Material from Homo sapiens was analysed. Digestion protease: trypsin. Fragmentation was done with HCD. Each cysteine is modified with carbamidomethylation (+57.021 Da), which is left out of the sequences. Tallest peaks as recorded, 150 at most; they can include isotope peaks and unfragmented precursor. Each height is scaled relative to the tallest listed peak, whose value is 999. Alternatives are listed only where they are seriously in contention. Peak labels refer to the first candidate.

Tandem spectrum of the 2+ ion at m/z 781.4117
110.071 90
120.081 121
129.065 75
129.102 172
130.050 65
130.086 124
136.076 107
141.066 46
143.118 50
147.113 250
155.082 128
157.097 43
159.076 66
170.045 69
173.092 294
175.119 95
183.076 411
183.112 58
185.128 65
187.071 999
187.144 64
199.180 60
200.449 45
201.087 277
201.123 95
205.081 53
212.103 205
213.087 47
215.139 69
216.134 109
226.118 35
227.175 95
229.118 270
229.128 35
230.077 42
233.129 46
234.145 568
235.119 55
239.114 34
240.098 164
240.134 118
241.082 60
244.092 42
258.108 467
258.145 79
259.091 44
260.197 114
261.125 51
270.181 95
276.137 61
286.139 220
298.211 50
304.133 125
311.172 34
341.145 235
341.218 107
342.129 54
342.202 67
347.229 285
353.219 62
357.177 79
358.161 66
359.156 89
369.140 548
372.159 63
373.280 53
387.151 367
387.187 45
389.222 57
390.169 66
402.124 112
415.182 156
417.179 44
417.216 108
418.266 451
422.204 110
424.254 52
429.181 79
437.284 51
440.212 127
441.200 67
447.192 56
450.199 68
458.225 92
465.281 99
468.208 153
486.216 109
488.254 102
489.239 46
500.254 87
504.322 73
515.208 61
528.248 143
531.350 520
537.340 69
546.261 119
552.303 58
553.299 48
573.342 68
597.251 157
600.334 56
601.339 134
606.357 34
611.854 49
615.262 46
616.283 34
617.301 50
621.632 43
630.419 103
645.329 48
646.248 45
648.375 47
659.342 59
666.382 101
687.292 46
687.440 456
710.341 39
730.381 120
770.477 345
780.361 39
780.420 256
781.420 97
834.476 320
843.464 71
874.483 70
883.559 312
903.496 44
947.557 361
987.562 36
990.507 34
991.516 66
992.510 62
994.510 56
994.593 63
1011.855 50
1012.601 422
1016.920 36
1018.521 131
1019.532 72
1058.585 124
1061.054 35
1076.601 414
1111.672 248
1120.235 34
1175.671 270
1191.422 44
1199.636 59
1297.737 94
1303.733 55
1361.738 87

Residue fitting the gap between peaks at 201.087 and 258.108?
The peaks are 57.021 apart, matching glycine (G) with residue mass 57.021.

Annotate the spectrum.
[(129.065, "int AG"), (129.102, "y1-H2O"), (130.086, "y1-NH3"), (147.113, "y1"), (157.097, "int GV"), (159.076, "int GE-CO"), (173.092, "a2"), (183.076, "b2-H2O"), (183.112, "int LS-H2O"), (185.128, "int LA"), (187.071, "int GE"), (201.087, "b2"), (201.123, "int LS"), (216.134, "y2-H2O"), (229.118, "int EV"), (234.145, "y2"), (240.098, "b3-H2O"), (258.108, "b3"), (261.125, "int LM[Oxidation]"), (270.181, "int GVL"), (286.139, "int GEV"), (298.211, "int LAL"), (304.133, "int M[Oxidation]GV"), (341.218, "int GVLA"), (342.202, "int VEL"), (347.229, "y3"), (357.177, "int AGEV"), (358.161, "int EVE"), (359.156, "a4"), (369.140, "b4-H2O"), (372.159, "int ELM[Oxidation]-H2O"), (387.151, "b4"), (390.169, "int ELM[Oxidation]"), (415.182, "int GEVE"), (417.216, "int LM[Oxidation]GV"), (418.266, "y4"), (447.192, "int ELM[Oxidation]G"), (458.225, "a5"), (465.281, "y9-H2O++"), (468.208, "b5-H2O"), (486.216, "b5"), (489.239, "int VELM[Oxidation]"), (531.350, "y5"), (597.251, "b6-H2O"), (615.262, "b6"), (630.419, "y6"), (687.440, "y7"), (710.341, "b7-H2O"), (770.477, "y8-CH4SO"), (834.476, "y8"), (883.559, "y9-CH4SO"), (947.557, "y9"), (1012.601, "y10-CH4SO"), (1058.585, "y10-H2O"), (1076.601, "y10"), (1111.672, "y11-CH4SO"), (1175.671, "y11"), (1297.737, "y13-CH4SO"), (1361.738, "y13")]

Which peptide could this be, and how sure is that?
EAGEVELM[Oxidation]GVLALSK (high, 99%)

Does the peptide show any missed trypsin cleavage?
Count: 0.

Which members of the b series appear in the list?
b2, b3, b4, b5 and b6.

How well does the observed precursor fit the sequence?
Theoretical m/z = 781.4107, thus error = +1.2 ppm.

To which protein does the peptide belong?
Apolipoprotein B receptor (APOBR, Q0VD83), residues 581 to 595.